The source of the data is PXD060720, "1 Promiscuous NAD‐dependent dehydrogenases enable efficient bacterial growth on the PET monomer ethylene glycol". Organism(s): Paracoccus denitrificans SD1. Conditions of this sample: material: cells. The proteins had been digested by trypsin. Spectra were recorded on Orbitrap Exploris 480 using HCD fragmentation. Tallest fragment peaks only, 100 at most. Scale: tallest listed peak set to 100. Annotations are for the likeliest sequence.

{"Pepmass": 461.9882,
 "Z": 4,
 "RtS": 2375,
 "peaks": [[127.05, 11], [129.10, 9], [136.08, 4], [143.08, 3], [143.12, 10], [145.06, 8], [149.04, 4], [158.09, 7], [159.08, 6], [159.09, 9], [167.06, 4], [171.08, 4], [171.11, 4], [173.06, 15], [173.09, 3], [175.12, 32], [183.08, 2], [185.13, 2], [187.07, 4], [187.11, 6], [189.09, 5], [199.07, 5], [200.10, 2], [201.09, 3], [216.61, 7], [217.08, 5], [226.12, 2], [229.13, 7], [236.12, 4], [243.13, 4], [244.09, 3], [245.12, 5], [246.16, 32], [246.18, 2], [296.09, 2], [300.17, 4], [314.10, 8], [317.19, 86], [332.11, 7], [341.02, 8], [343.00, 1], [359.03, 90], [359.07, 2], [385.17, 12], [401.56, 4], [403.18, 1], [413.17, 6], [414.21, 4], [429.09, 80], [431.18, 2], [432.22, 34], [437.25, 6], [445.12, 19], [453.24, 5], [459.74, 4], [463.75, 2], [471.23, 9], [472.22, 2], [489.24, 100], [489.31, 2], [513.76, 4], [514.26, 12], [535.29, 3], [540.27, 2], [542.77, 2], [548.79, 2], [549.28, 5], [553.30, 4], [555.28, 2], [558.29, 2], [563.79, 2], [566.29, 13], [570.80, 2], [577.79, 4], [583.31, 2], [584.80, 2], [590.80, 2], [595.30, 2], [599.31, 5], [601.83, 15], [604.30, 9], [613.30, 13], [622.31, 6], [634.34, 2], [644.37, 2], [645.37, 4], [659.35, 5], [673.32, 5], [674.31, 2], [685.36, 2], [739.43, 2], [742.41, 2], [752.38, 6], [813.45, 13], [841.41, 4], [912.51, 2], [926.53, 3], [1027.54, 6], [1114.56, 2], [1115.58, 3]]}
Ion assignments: y1+ +R = 175.12 | y2+ +A = 246.16 | y3+ +A = 317.19 | y4+ +D = 432.22 | y4++ = 216.61 | y5+ +G = 489.24 | y5++ = 245.12 | y7+ +GL = 659.35 | b2+ +ES = 217.08 | b3+ +D = 332.11 | b4+ +V = 431.18 | b12++ = 622.31 | y1-NH3+ = 158.09 | y2-NH3+ = 229.13 | y3-NH3+ = 300.17 | y4-H2O+ = 414.21 | y5-H2O+ = 471.23 | y5-NH3+ = 472.22 | y5-H2O++ = 236.12 | b2-H2O+ = 199.07 | b3-H2O+ = 314.10 | b4-H2O+ = 413.17 | b9-H2O++ = 513.76 | b10-H2O++ = 549.28 | b11-H2O++ = 584.80 | b12-H2O++ = 613.30 | a2+ = 189.09 | a4+ = 403.18 | internal AA = 143.08 | internal GL-CO = 143.12 | internal GD-CO = 145.06 | internal DA-CO = 159.08 | internal GL = 171.11 | internal GD = 173.06 | internal EA-CO = 173.09 | internal EA-H2O = 183.08 | internal DA = 187.07 | internal AAG = 200.10 | internal EA = 201.09 | internal LE = 243.13 | internal GDA = 244.09
ID: ESDVKDKLEAAGLGDAAR
Confidence: 99%
Modified residues: none; Formula: C76H129N23O30; Precursor error: -2.1 ppm; Backbone bonds with an ion: 10 of 17; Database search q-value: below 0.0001; Precursor neutral mass: 1843.924 Da; Residues whose order the peaks leave open: E1-S2, K5-A11